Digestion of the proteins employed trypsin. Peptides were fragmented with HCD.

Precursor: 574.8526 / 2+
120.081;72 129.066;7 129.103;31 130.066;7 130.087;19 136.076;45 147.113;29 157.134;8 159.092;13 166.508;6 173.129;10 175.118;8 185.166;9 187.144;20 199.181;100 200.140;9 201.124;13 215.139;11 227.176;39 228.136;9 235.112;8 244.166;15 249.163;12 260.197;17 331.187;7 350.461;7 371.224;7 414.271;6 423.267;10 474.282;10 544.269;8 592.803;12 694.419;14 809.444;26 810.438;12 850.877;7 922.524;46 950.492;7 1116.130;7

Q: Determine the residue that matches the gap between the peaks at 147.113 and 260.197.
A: Difference 113.084, in line with leucine or isoleucine (L/I) (residue mass 113.084).

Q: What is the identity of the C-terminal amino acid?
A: K, lysine.

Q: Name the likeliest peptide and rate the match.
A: LLLDGLTYIK (prob. 0.99)

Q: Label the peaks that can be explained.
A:
y1-H2O: 129.103
y1-NH3: 130.087
Imm-Y: 136.076
y1: 147.113
internal LT-CO: 187.144
a2: 199.181
internal LT: 215.139
b2: 227.176
y2: 260.197
y3: 423.267
y6: 694.419
y7: 809.444
y8: 922.524

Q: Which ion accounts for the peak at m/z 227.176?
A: Ion b2 is the peak at m/z 227.176: the first 2 residues (LL), charge 1+.

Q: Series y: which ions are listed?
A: y1, y2, y3, y6, y7 and y8.

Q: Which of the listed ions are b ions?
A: b2.

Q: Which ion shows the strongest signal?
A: Assignment for m/z 199.181: a2, i.e. the first 2 residues (LL), charge 1+, minus CO.